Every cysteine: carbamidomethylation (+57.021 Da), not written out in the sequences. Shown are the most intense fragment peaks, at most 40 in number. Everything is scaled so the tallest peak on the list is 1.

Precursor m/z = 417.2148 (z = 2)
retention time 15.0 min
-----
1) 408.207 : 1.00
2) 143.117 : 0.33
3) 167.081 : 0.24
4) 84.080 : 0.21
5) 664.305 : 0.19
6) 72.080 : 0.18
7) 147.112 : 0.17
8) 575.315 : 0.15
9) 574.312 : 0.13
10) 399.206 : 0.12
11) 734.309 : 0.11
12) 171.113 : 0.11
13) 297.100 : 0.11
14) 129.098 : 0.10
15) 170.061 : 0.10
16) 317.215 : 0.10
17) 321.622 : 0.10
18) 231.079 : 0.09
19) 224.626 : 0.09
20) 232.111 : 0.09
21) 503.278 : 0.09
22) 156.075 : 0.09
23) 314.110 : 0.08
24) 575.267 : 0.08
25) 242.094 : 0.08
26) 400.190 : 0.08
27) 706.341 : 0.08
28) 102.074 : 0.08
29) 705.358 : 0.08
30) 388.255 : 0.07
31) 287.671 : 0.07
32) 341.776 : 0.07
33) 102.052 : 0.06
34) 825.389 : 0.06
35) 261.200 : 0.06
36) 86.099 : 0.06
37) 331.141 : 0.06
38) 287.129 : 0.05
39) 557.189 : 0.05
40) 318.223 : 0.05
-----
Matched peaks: {"y1": 147.112, "y3": 317.215, "y4": 388.255, "y5": 503.278, "y6": 574.312, "y7": 705.358, "b3": 331.141, "b2-H2O": 242.094, "b3-NH3": 314.110, "b6-NH3": 557.189, "a2": 232.111, "prec-H2O++": 408.207, "K-NH3 immonium": 84.080}
Sequences that fit:
1. QMADAGIK - confident
Formula: C34H60N10O12S; Calculated monoisotopic mass: 832.4113 Da; Precursor mass error: +4.5 ppm; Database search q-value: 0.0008; From protein: 5-methyltetrahydropteroyltriglutamate--homocysteine methyltransferase (L484_000052, W9RHT2); Precursor neutral mass: 832.415 Da; Order not fixed by the main ion series: G6-I7

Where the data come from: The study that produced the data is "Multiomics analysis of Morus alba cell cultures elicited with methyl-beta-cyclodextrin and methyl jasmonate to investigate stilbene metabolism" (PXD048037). Material from Morus alba was analysed. Sample conditions: material: suspension culture cells; extract: total protein, phenol extraction, tryptic digest; treatment: control (unelicited); time: 24 h. Proteolysis: trypsin. MS instrument: 6550 iFunnel Q-TOF LC/MS | fragmentation: CID.